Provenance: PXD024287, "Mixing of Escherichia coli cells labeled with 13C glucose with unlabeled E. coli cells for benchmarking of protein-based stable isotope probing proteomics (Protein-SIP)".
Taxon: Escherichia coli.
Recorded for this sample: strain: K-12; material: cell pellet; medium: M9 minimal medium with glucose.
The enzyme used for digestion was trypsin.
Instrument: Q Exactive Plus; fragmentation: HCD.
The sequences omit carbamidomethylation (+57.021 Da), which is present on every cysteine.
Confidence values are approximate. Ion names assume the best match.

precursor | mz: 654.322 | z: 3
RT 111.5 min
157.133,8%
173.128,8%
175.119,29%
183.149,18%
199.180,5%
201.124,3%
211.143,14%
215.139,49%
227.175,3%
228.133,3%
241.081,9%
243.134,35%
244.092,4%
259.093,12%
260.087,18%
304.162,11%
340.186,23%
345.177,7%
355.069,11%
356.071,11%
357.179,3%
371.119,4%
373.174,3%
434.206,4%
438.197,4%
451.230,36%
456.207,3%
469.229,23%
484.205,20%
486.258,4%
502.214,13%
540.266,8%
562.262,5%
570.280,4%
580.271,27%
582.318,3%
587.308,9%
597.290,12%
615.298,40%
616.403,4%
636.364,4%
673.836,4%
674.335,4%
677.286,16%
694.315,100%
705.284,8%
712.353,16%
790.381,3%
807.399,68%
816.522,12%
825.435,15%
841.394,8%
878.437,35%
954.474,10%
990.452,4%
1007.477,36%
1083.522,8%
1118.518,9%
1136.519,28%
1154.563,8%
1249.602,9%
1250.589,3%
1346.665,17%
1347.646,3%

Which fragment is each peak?
175.119 y1+; 183.149 int. LP-CO; 211.143 int. LP; 215.139 a2+; 228.133 int. LN; 241.081 int. EE-H2O; 243.134 b2+; 244.092 int. NE; 259.093 int. EE; 260.087 int. SGD; 304.162 y2+; 340.186 int. PLE; 357.179 int. LNE; 373.174 int. SGDL; 434.206 y3-NH3+; 451.230 y3+; 469.229 int. PLEE; 484.205 b5-H2O+; 502.214 b5+; 540.266 int. PLEEA; 562.262 y4-H2O+; 580.271 y4+; 597.290 b6-H2O+; 615.298 b6+; 673.836 y11++; 674.335 y11++ isotope; 677.286 y5-NH3+; 694.315 y5+; 712.353 b7+; 807.399 y6+; 825.435 b8+; 878.437 y7+; 954.474 b9+; 990.452 y8-NH3+; 1007.477 y8+; 1083.522 b10+; 1118.518 y9-H2O+; 1136.519 y9+; 1154.563 b11+; 1249.602 y10+; 1346.665 y11+

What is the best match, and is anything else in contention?
LESGDLPLEEALNEFER, 0.99

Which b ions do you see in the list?
b2, b5, b6, b7, b8, b9, b10 and b11.